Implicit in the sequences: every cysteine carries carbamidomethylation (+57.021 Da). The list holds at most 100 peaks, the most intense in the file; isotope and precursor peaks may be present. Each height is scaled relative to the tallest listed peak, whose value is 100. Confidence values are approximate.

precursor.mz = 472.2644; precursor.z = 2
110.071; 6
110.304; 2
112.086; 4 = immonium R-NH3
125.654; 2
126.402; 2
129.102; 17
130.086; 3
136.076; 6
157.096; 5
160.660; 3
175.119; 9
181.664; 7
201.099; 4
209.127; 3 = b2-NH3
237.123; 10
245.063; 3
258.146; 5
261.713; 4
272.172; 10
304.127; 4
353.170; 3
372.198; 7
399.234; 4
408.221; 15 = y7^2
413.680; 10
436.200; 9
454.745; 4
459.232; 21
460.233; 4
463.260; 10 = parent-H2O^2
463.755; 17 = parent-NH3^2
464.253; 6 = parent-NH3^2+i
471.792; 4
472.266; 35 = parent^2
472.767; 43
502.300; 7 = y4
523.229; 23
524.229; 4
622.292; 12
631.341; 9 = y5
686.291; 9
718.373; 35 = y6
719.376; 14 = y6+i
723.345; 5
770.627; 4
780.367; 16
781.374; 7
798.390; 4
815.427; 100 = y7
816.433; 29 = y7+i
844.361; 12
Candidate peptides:
  KPSEVVRE, 98%
Modifications: none
Calculated monoisotopic mass: 942.5134 Da
Precursor mass error: +0.8 ppm
Bond coverage: 4 of 7
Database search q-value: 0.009
Species: Mycobacterium tuberculosis
Likely co-fragmented peptide: VGTYSGGM(ox)R/2 at m/z 472.22, with b2 157.10, y1 175.12, b3 258.15, y4 436.20, y5 523.23, y6 686.29, y8 844.36

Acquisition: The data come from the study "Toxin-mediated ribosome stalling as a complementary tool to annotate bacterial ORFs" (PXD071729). Sampled organism(s): Mycobacterium tuberculosis H37Rv. Proteolysis: trypsin. The spectra were recorded on Orbitrap Eclipse.